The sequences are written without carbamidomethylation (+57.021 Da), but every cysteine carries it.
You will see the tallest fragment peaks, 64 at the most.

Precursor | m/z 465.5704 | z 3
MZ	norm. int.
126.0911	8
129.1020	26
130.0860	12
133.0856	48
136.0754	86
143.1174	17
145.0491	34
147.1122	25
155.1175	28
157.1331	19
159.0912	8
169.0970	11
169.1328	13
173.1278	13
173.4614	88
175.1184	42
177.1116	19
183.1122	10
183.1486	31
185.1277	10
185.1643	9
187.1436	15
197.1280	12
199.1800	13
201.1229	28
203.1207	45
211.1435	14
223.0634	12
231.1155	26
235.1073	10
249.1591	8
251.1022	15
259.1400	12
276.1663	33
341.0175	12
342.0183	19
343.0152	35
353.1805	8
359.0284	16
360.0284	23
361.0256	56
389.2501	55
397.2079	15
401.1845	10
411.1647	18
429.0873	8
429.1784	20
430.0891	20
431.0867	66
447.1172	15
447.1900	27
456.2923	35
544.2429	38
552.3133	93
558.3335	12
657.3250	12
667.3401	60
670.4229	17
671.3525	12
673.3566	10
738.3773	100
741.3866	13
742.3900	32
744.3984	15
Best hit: VMTDPIADYLTR
How sure: moderate
Runners-up: MVTDPIADYLTR - very low
The evidence is split between these peptides.
Assigned peaks (first sequence):
175.1184: y1
276.1663: y2
389.2501: y3
552.3133: y4
667.3401: y5
738.3773: y6
231.1155: b2
447.1900: b4
544.2429: b5
657.3250: b6
259.1400: y2-NH3
429.1784: b4-H2O
203.1207: a2
397.2079: internal DPIA
673.3566: internal PIADYL
136.0754: imm Y

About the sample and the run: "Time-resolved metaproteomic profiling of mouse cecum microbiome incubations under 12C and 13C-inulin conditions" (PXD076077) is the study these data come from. Digestion: trypsin. MS instrument: Orbitrap Fusion | fragmentation: HCD.